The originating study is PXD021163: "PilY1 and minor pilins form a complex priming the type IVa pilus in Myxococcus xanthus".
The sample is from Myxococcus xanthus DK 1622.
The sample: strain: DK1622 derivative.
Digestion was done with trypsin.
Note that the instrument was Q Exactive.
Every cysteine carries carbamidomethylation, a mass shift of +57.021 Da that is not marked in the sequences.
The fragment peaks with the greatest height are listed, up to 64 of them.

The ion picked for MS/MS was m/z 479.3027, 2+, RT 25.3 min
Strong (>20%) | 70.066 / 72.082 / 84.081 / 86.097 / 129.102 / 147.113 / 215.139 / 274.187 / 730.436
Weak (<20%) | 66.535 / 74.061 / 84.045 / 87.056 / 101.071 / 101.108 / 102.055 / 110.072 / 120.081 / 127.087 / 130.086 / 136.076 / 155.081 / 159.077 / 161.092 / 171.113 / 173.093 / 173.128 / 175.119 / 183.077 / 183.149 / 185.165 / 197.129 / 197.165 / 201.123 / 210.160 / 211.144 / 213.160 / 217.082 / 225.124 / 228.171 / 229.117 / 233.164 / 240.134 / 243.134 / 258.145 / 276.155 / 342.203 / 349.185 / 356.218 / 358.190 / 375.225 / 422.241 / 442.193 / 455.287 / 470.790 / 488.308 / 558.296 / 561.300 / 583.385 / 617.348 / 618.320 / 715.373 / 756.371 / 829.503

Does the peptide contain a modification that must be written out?
None to report.

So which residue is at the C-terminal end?
K, lysine.

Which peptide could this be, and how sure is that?
KVIELVEK
Probability correct: 0.99

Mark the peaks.
| m/z | ion |
|---|---|
| 72.082 | immonium V |
| 84.045 | immonium E-H2O |
| 84.081 | immonium K-NH3 |
| 86.097 | immonium L/I |
| 101.108 | a1 |
| 102.055 | immonium E |
| 129.102 | y1-H2O |
| 130.086 | y1-NH3 |
| 147.113 | y1 |
| 210.160 | b2-H2O |
| 211.144 | b2-NH3 |
| 228.171 | b2 |
| 258.145 | y2-H2O |
| 276.155 | y2 |
| 342.203 | internal-VIE |
| 356.218 | internal-IEL |
| 375.225 | y3 |
| 455.287 | internal-VIEL |
| 470.790 | precursor-NH3 2+ |
| 488.308 | y4 |
| 583.385 | b5 |
| 617.348 | y5 |
| 730.436 | y6 |
| 829.503 | y7 |

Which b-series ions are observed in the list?
b2 and b5.

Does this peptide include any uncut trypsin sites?
Yes: after K1 (1 in all).

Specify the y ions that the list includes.
y1, y2, y3, y4, y5, y6 and y7.